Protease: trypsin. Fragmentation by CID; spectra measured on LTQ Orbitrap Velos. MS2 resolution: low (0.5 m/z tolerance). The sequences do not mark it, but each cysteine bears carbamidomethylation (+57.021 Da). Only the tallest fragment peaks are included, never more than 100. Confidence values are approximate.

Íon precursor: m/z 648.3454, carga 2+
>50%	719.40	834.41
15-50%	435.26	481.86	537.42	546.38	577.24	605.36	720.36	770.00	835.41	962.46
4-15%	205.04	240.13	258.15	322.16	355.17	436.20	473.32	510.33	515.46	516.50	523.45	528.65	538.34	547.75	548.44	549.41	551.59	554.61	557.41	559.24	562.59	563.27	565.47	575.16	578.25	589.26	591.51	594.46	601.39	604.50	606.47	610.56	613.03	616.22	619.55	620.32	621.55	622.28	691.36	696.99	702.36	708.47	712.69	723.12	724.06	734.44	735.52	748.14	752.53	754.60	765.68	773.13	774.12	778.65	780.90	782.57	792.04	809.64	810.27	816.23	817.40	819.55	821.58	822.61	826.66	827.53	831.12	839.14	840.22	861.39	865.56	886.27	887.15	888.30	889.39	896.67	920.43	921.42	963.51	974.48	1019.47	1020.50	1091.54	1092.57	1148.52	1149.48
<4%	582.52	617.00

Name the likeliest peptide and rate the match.
GFEKDNGLLFR
Match probability: 90%
Next best: none

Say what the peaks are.
205.04 → b(2)
322.16 → y(2)
435.26 → y(3)
436.20 → y(3) M+1
481.86 → y(8)^2
537.42 → y(9)-H2O^2
546.38 → y(9)^2
548.44 → y(4)
559.24 → b(5)-H2O
577.24 → b(5)
578.25 → b(5) M+1
605.36 → y(5)
606.47 → y(5) M+1
691.36 → b(6)
702.36 → y(6)-NH3
719.40 → y(6)
720.36 → y(6) M+1
817.40 → y(7)-NH3
834.41 → y(7)
835.41 → y(7) M+1
861.39 → b(8)
962.46 → y(8)
963.51 → y(8) M+1
974.48 → b(9)
1091.54 → y(9)
1092.57 → y(9) M+1

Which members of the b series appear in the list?
b2, b5, b6, b8 and b9.